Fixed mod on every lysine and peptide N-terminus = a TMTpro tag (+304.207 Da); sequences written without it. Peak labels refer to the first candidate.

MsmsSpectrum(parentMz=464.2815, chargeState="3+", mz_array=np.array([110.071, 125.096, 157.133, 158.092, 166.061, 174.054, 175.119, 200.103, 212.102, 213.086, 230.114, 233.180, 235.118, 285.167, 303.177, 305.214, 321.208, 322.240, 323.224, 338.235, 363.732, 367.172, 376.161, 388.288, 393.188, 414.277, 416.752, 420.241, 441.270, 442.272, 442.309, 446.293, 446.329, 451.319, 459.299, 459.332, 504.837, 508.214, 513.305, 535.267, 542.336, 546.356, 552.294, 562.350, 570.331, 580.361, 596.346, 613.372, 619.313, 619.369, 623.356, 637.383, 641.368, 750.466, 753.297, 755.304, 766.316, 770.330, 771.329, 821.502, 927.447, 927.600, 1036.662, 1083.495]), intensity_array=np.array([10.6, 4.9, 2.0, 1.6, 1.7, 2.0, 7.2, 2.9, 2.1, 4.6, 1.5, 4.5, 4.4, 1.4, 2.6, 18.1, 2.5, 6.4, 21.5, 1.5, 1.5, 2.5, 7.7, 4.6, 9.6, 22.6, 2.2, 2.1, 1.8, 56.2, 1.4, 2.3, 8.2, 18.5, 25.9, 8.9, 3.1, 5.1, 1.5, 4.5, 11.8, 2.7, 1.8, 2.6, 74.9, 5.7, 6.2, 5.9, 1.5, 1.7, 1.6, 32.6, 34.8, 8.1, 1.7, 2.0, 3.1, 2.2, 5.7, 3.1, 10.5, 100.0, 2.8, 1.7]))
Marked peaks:
451.319  y_1 +K
580.361  y_2 +E
637.383  y_3 +G
750.466  y_4 +I
821.502  y_5 +A
442.272  b_1 +H
570.331  b_2 +Q
641.368  b_3 +A
562.350  y_2-H2O
619.369  y_3-H2O
623.356  b_3-H2O
414.277  a_1
542.336  a_2
613.372  a_3
200.103  internal QA
110.071  Imm-H
305.214  intact tag
Match: HQAIGEK
Confidence: confident
Alternative assignments: none in contention
Molecular formula: C49[13C]14H105N13[15N]4O17; Explained intensity: 50%; Backbone bonds with an ion: 6 of 6; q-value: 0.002; Observed mass: 1389.823 Da

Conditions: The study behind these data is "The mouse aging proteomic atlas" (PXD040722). The sample originates from Mus musculus. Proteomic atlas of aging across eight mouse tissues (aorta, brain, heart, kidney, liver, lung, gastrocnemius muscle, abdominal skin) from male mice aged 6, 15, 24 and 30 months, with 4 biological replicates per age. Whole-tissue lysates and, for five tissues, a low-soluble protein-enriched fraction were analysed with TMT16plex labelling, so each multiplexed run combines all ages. The protein sample was treated with trypsin for digestion. What were the spectra measured on? Orbitrap Fusion Lumos.